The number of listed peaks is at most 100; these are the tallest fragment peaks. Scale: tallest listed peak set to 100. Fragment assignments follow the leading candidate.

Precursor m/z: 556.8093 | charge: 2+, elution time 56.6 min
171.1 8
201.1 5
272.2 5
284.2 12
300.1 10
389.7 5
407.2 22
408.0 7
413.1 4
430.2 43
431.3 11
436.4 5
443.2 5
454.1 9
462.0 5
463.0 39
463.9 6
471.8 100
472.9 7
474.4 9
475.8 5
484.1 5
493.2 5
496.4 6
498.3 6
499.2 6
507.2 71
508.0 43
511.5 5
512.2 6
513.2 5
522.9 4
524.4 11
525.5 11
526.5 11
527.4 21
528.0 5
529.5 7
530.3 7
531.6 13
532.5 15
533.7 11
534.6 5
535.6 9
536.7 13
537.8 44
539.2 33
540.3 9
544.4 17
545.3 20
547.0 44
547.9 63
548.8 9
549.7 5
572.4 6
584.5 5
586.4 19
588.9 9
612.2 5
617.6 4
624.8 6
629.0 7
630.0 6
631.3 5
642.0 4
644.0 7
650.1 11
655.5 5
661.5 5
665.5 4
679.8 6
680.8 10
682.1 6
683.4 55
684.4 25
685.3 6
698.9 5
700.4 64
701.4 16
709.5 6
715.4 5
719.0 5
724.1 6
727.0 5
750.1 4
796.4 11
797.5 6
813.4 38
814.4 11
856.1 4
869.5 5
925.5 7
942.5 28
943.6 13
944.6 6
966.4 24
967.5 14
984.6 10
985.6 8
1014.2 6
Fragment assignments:
b2: 171.1
a3: 272.2
b3: 300.1
y7 2+: 407.2
y4: 430.2
y4 13C: 431.3
y8 2+: 471.8
y9 2+: 507.2
b5: 527.4
precursor-H2O 2+: 547.9
y5: 586.4
b6-H2O: 665.5
b6: 683.4
b6 13C: 684.4
y6: 700.4
y6 13C: 701.4
y7: 813.4
y7 13C: 814.4
y8-NH3: 925.5
y8: 942.5
y8 13C: 943.6
b9: 966.4
b9 13C: 967.5
Top candidate: VAEINRPGEK
Reliability: 0.99
Molecular formula: C47H81N15O16
Precursor error: +4.9 ppm
Backbone bonds with an ion: 7 of 9
Source protein: Succinate dehydrogenase [ubiquinone] flavoprotein subunit, mitochondrial (KIW84_024632, A0A9D4YG42)
Measured neutral mass: 1111.604 Da
Order not fixed by the main ion series: P7-E9

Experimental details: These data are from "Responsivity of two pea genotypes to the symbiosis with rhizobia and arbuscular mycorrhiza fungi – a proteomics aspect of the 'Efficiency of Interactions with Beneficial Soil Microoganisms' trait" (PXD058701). Sampled organism(s): Lathyrus oleraceus. Recorded for this sample: strain: k-8274 (cv. Vendevil, highly responsive); material: root; treatment: Rhizobium leguminosarum bv. viciae RCAM 1026 + arbuscular mycorrhizal fungi; time: 4 weeks growth; medium: non-sterile soil. The digestion used trypsin. MS2 spectra: CID, acquired on LTQ Orbitrap. Fragment masses are of low resolution, good to about 0.5 m/z.